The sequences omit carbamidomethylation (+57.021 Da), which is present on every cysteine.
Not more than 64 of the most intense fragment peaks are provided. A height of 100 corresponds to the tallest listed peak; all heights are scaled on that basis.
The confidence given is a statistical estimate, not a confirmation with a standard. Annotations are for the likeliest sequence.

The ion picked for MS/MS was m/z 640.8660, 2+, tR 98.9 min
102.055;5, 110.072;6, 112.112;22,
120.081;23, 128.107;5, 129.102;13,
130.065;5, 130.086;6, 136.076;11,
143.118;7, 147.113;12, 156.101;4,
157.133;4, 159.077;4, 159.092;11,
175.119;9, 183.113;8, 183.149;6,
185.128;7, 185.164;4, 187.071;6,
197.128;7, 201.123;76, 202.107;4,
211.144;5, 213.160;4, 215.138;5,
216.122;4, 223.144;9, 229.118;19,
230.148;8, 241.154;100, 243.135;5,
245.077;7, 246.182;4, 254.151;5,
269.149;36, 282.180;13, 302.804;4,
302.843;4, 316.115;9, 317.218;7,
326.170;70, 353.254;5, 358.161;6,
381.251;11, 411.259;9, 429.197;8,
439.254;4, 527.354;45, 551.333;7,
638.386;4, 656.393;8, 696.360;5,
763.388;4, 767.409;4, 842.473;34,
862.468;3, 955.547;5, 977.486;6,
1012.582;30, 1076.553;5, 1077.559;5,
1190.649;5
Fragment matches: a2 241.154, b3 326.170, y5 527.354, b2 269.149, y7 842.473, y9 1012.582, PLA internal 282.180, y1-H2O 129.102, y1 147.113, PLAV internal 381.251, W immonium 159.092, a4 411.259, y6 656.393, y3 317.218, LA internal 185.128, y1-NH3 130.086, PL-CO internal 183.149, PL internal 211.144, E immonium 102.055, b4 439.254, y2 246.182, y6-H2O 638.386, LA-CO internal 157.133
Top hit: [+26.0157]-ELGIWEPLAVK
Assignment confidence: probable, 90%
Modified residues: an acetaldehyde adduct on the N-terminus
Monoisotopic mass: 1279.7176 Da
Cleavages seen: 8 of 10
Protein: T-complex protein 1 subunit gamma (Cct3, P80318)
Location: 492-502
Observed mass: 1279.717 Da

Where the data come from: The sample originates from Mus musculus. Recorded for this sample: strain: C57BL/6; material: jejunum enterocytes. The peptides result from digestion with trypsin. MS/MS fragmentation: HCD.